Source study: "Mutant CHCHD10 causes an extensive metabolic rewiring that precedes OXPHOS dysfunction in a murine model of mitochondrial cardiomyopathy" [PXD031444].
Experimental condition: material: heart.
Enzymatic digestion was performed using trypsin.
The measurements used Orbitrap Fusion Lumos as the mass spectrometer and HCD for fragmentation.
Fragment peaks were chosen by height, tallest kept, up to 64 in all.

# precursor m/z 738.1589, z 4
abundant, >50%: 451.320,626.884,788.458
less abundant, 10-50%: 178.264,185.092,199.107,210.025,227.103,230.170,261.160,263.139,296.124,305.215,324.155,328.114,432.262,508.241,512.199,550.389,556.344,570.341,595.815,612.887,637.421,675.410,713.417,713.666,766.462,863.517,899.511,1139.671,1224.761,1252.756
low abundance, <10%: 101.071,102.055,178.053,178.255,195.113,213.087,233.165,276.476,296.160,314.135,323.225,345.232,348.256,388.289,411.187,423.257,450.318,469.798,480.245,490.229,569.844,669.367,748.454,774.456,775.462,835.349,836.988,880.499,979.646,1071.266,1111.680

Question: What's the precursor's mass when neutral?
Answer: A neutral mass of 2948.606 Da follows from (m/z − 1.00728) × 4.

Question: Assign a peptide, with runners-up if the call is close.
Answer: [TMTpro]-K[TMTpro]LEC[Carbamidomethyl]LPPEPSPDDPESVK[TMTpro] (0.99)

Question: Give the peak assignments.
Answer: 626.884: b5++ | 451.320: y1+ | 788.458: b8++ | 637.421: y3+ | 570.341: b4++ | 328.114: int(PDD) | 863.517: y5+ | 550.389: y2+ | 1252.756: b5+ | 324.155: int(PPE) | 227.103: int(PE) | 432.262: y5++ | 766.462: y4+ | 675.410: b6++ | 508.241: int(PPEPS) | 512.199: int(PSPDD) | 595.815: y8++ | 1224.761: a5+ | 1139.671: b4+ | 305.215: whole tag | 185.092: int(PS) | 296.124: int(EPS-H2O) | 199.107: int(PE-CO) | 880.499: b10++ | 423.257: y5-H2O++ | 213.087: int(PD) | 314.135: int(EPS) | 836.988: b9++ | 748.454: y4-H2O+ | 979.646: b3+ | 1111.680: a4+ | 102.055: immonium E | 195.113: int(PP) | 411.187: int(PEPS)

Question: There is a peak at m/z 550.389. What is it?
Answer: m/z 550.389, ion y2+, the last 2 residues (VK), charge 1+.

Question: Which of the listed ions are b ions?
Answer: b3, b4, b5, b6, b8, b9 and b10.